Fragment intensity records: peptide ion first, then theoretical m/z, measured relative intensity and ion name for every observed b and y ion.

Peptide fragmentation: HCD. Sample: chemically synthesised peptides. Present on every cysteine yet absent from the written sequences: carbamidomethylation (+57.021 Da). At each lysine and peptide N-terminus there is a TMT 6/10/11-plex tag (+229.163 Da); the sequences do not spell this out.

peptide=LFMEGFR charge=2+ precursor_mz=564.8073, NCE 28
175.119	66	y1
322.187	2	y2
343.254	47	b1
379.209	100	y3
490.323	18	b2
508.251	6	y4
621.363	17	b3
639.292	7	y5
750.406	47	b4
786.360	25	y6
807.427	27	b5
954.496	19	b6

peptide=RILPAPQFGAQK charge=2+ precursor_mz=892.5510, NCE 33
376.276	86	y1
386.271	54	b1
499.355	12	b2
502.790	5	y7++
504.334	32	y2
575.371	16	y3
605.369	100	b9++
612.439	48	b3
632.393	41	y4
640.887	8	b10++
704.917	10	b11++
779.461	29	y5
780.529	34	b5
907.520	6	y6
1004.573	73	y7
1075.610	9	y8
1152.709	9	b8
1172.662	67	y9
1280.768	13	b10
1285.747	13	y10
1398.831	16	y11
1408.826	12	b11

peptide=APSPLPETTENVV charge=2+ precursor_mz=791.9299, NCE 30
217.155	2	y2
301.207	9	b1
331.198	1	y3
485.292	11	b3
695.429	100	b5
888.431	3	y8
921.524	18	b7
1022.572	10	b8
1123.620	4	b9
1252.662	7	b10
1366.705	5	b11

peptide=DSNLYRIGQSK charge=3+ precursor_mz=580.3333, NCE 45
232.158	1	y2++
345.197	47	b1
376.276	34	y1
432.229	23	b2
459.290	2	y6++
463.308	46	y2
489.764	13	b6++
540.822	5	y7++
546.272	100	b3
574.817	2	b8++
591.366	10	y3
597.364	4	y8++
638.846	3	b9++
648.388	57	y4
654.385	2	y9++
659.356	64	b4
682.362	3	b10++
697.901	21	y10++
761.472	21	y5
822.419	17	b5

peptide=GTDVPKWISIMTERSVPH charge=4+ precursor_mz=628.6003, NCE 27
156.077	38	y1
253.130	44	y2
298.169	3	y5++
413.214	2	y7++
478.735	5	y8++
503.266	19	b3
528.826	30	b6++
535.277	3	y9++
578.793	3	y10++
602.335	9	b4
621.866	18	b7++
637.356	4	y14+++
670.378	15	y15+++
678.408	9	b8++
691.724	2	b14+++
720.734	13	b15+++
721.924	10	b9++
724.374	2	y6
753.757	100	b16+++
778.466	6	b10++
786.108	18	b17+++
825.421	7	y7
956.462	7	y8
1156.578	6	y10

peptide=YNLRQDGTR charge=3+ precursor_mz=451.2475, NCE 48
175.119	95	y1
276.167	7	y2
333.188	100	y3
388.734	10	b4++
393.234	67	b1
423.233	2	y7++
448.215	14	y4
452.764	3	b5++
507.276	85	b2
510.277	18	b6++
576.274	13	y5
620.361	19	b3
776.462	2	b4

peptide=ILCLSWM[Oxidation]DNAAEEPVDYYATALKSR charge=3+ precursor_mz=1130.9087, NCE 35
175.119	22	y1
262.151	9	y2
310.208	4	y3++
343.254	56	b1
452.793	4	y6++
456.338	44	b2
488.311	7	y7++
569.843	11	y8++
616.369	56	b3
619.409	9	y3
651.374	82	y9++
708.888	9	y10++
729.453	67	b4
732.493	13	y4
803.530	13	y5
806.948	100	y12++
816.485	93	b5
871.470	22	y13++
904.578	24	y6
935.991	9	y14++
971.510	11	y15++
975.615	44	y7
1002.564	40	b6
1007.028	7	y16++
1064.050	16	y17++
1138.678	42	y8
1149.600	16	b7
1264.627	18	b8
1301.741	47	y9
1378.670	9	b9
1416.768	40	y10
1449.707	9	b10
1515.837	9	y11
1612.890	71	y12
1741.932	9	y13
1870.975	9	y14

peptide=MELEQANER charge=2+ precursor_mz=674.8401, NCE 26
175.119	100	y1
304.162	9	y2
361.211	45	b1
418.204	6	y3
489.242	12	y4
490.253	51	b2
603.337	31	b3
617.300	61	y5
732.380	70	b4
746.343	15	y6
859.427	33	y7
860.439	36	b5
931.476	24	b6
988.469	29	y8
1045.519	14	b7
1174.561	39	b8